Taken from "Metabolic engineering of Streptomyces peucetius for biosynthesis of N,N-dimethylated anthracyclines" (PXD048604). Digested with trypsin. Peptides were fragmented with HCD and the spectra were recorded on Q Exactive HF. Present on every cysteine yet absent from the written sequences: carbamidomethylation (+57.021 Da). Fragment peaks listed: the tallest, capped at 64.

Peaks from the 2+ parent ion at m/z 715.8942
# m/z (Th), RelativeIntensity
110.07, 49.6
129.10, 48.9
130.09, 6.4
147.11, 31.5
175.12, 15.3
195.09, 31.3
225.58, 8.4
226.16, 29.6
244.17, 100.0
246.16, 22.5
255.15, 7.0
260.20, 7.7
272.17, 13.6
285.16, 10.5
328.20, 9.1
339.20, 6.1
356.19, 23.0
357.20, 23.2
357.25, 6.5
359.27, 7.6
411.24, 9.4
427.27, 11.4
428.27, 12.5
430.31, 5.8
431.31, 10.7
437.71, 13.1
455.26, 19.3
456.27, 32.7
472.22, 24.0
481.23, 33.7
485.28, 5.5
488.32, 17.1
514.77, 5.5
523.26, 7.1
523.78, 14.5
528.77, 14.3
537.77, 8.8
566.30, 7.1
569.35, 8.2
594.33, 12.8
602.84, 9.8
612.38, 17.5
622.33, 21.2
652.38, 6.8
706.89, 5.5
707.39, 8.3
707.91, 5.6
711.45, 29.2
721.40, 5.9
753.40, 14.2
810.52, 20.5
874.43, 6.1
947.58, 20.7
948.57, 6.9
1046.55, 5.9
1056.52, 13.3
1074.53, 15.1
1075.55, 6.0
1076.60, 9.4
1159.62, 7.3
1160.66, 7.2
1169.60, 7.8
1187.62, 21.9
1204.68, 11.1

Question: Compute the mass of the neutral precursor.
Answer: Take the m/z, subtract 1.00728, multiply what remains by 2, and you get 1429.774 Da.

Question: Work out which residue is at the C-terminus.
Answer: Lysine, K.

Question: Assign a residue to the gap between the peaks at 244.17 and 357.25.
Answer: With a residue mass of 113.08, leucine or isoleucine (L/I) matches the gap of 113.08.

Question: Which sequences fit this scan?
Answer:
  HGTLNVHDSLLPK | secure

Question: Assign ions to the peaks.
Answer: 147.11 = y1 +K, 244.17 = y2 +P, 357.25 = y3 +L, 195.09 = b2 +HG, 523.26 = b5 +TLN, 622.33 = b6 +V, 437.71 = b8²⁺ +HD, 481.23 = b9²⁺ +S, 1074.53 = b10 +L, 537.77 = b10²⁺, 1187.62 = b11 +L, 129.10 = y1-H2O, 130.09 = y1-NH3, 226.16 = y2-H2O, 472.22 = b9-H2O²⁺, 1056.52 = b10-H2O, 528.77 = b10-H2O²⁺, 1169.60 = b11-H2O, 1159.62 = a11, 706.89 = p-H2O²⁺, 110.07 = immonium H, 707.39 = p-H2O²⁺ M+1
Probably mixed in: KVGAEHVVGVALPR (2+), giving 175.12 = y1, 272.17 = y2, 485.28 = b5, 711.45 = y7, 721.40 = b7, 810.52 = y8, 947.58 = y9, 1204.68 = y12